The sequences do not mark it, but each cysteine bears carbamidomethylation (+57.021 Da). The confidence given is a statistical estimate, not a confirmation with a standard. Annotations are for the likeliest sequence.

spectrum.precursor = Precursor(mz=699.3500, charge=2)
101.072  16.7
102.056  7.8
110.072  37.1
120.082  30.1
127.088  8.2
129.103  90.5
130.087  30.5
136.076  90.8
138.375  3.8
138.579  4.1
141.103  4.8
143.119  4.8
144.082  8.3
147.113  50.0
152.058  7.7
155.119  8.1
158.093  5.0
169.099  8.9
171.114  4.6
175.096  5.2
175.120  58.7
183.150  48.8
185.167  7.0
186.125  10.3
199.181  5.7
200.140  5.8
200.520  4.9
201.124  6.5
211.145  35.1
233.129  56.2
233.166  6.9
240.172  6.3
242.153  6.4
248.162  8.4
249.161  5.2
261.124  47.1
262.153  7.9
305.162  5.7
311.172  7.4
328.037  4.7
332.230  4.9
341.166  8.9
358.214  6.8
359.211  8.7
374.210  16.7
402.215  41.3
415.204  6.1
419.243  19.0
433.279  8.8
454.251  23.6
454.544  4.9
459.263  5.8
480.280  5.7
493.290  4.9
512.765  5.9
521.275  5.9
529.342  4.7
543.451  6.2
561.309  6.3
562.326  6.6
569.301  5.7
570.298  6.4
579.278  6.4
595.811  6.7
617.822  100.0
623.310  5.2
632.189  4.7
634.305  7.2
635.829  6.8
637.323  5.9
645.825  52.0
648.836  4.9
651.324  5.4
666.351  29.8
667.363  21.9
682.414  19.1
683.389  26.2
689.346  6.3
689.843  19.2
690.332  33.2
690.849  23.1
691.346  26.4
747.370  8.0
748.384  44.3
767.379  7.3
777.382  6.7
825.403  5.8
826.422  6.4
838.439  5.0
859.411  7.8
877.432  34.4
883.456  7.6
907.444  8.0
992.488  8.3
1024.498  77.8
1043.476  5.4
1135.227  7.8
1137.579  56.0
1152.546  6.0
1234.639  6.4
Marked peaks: y1 +K = 147.113, y3 +GK = 332.230, y4 +T = 433.279, y5 +E = 562.326, y7 +GQ(deam) = 748.384, y8 +E = 877.432, y9 +F = 1024.498, y10 +L = 1137.579, y10 2+ = 569.301, y11 +P = 1234.639, y11 2+ = 617.822, b2 +YP = 261.124, b3 +L = 374.210, b4 +F = 521.275, y1-H2O = 129.103, y1-NH3 = 130.087, y8-H2O = 859.411, a2 = 233.129, prec-NH3 2+ = 690.849, PL-CO internal = 183.150, GK internal = 186.125, PL internal = 211.145, PLF internal = 358.214, imm. E = 102.056, imm. F = 120.082, imm. Y = 136.076, prec-NH3 2+ isotope = 691.346
Assignment: YPLFEGQ(deam)ETGKK (0.99)
PTMs: deamidation on Q7 | Molecular formula: C64H96N14O21 | Monoisotopic mass: 1396.6874 Da | Error: -1.4 ppm | Explained intensity: 54% | Bonds covered: 9 of 11 | Species: Homo sapiens | Precursor neutral mass: 1396.685 Da | Order not shown by the fragments: G6-Q7, G10-K11

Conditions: Material from Homo sapiens was analysed. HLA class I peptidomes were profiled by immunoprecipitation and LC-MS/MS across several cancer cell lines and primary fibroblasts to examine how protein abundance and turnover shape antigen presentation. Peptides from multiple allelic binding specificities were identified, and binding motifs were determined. Conditions of this sample: material: cells; extract: HLA class I bound peptides (immunoprecipitation); fraction: SCX fraction 2. These are HCD spectra.